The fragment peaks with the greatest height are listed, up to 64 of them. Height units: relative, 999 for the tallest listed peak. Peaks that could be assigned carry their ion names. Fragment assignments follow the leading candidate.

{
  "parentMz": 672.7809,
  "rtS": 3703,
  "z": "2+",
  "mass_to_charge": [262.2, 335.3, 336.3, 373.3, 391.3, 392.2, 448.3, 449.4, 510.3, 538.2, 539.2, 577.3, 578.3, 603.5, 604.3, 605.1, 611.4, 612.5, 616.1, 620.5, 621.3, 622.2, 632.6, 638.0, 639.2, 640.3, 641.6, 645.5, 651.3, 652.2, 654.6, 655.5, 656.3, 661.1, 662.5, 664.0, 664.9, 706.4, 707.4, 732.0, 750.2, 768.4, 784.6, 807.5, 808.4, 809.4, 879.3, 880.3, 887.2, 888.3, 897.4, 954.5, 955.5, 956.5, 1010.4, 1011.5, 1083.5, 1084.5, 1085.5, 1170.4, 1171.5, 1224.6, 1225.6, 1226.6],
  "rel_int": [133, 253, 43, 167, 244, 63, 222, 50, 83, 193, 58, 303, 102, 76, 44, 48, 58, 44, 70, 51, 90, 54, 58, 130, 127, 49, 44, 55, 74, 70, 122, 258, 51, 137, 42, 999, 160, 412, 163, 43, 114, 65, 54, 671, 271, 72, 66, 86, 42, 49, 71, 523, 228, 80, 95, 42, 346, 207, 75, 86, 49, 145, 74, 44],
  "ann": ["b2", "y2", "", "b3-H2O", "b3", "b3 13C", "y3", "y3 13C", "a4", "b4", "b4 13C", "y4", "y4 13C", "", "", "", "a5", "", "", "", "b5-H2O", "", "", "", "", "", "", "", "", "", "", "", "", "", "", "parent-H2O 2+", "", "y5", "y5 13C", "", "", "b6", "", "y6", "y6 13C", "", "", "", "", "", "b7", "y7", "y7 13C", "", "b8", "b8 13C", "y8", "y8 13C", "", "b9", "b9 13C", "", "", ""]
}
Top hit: C[+71.0371]SEFTEEIC[+57.0215]R
Match probability: 70%
Other contenders: another sequence or form [30%]

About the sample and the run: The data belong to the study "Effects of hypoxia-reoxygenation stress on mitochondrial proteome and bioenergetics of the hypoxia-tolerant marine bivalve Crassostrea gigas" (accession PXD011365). Derived from Magallana gigas. Sample details: material: gill mitochondria; extract: phosphoprotein-enriched mitochondrial proteins. Peptides were generated by digestion with trypsin. The peptide ions were fragmented by CID. Expect fragment mass errors of up to 0.5 m/z.